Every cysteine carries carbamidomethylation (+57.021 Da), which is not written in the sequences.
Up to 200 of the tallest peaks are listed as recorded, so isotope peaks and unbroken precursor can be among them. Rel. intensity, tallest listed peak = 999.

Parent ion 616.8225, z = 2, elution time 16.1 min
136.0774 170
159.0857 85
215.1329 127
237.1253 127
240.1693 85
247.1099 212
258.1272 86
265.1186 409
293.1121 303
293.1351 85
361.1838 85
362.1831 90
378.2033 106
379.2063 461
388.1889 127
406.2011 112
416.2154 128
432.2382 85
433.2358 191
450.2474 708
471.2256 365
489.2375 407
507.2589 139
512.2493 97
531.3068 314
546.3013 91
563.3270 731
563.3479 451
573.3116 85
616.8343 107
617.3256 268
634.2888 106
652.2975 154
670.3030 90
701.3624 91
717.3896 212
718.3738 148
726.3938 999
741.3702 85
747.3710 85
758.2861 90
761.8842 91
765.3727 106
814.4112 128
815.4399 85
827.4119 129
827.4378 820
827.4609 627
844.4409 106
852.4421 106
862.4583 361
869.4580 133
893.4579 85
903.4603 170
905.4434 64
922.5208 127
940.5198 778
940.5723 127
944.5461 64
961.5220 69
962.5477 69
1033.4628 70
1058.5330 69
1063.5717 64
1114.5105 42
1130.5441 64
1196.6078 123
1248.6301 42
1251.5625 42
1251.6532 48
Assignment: EYLTYLAGFR
ID confidence: 99%
Other contenders: none in contention
PTMs: none
Molecular formula: C59H85N13O16
Theoretical neutral mass: 1231.6237 Da
Precursor error: +5.4 ppm
Backbone bonds with an ion: 7 of 9
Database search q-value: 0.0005
Marked peaks:
y3 379.2063
y4 450.2474
y5 563.3270
y6 726.3938
y7 827.4378
y8 940.5198
b2 293.1121
b3 406.2011
b5 670.3030
b9 1058.5330
y3-NH3 362.1831
y5-NH3 546.3013
y8-H2O 922.5208
b3-H2O 388.1889
b4-H2O 489.2375
b5-H2O 652.2975
b6-H2O 765.3727
a2 265.1186
a3 378.2033
Y immonium 136.0774

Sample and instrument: Proteins were cut into peptides with trypsin. The spectra were recorded on TripleTOF 5600.